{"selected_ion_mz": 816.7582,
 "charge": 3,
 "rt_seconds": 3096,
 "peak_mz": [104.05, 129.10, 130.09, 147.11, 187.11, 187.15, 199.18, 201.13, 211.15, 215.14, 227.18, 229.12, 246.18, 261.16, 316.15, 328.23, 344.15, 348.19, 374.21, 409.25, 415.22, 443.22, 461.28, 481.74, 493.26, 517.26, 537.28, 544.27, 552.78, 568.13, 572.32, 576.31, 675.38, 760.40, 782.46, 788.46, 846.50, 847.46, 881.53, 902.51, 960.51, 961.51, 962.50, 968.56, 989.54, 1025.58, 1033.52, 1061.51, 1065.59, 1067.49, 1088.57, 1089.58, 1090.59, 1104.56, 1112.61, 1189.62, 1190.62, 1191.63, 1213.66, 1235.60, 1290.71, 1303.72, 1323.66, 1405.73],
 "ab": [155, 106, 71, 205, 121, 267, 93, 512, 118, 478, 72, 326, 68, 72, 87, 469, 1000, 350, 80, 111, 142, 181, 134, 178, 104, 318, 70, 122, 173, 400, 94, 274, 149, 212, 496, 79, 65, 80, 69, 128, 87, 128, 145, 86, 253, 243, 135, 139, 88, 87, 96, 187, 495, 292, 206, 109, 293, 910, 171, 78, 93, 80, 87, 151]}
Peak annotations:
- 147.11: y1 +K
- 246.18: y2 +V
- 409.25: y3 +Y
- 572.32: y4 +Y
- 782.46: y6 +PL
- 881.53: y7 +V
- 968.56: y8 +S
- 1025.58: y9 +G
- 1112.61: y10 +S
- 1213.66: y11 +T
- 493.26: b5
- 481.74: b10 2+
- 1033.52: b11 +A
- 517.26: b11 2+
- 1104.56: b12 +A
- 552.78: b12 2+
- 1235.60: b13 +M
- 129.10: y1-H2O
- 130.09: y1-NH3
- 415.22: b9-H2O 2+
- 544.27: b12-NH3 2+
- 374.21: PLY internal
- 537.28: PLYY internal
- 104.05: immonium M
Peptide: IAHGNPSGLDAAMTSGSVPLYYVK
Posterior probability: 99%
Modified residues: none
Elemental formula: C109H170N28O34S
Monoisotopic mass: 2447.2155 Da
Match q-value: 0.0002
Protein: Mevalonate kinase (mvk, A0AAW9K5N4)
Species: Carnobacterium maltaromaticum
Order not fixed by the main ion series: I1-N5, P6-D10, P19-L20
Probably co-isolated: DIDVTTSNLVDISNK (2+), giving b2 229.12, y2 261.16, b3 344.15, y3 348.19, b4 443.22, y4 461.28, y5 576.31, y6 675.38, y7 788.46, y8 902.51, y9 989.54, y10 1090.59, y11 1191.63, y12 1290.71, y13 1405.73

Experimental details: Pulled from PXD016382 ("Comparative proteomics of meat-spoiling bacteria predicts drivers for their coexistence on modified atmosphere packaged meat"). The sample: material: bacterial cells; medium: meat simulation medium; time: exponential growth phase. enzyme=trypsin. Spectra were acquired by HCD fragmentation; the instrument was Q Exactive HF-X.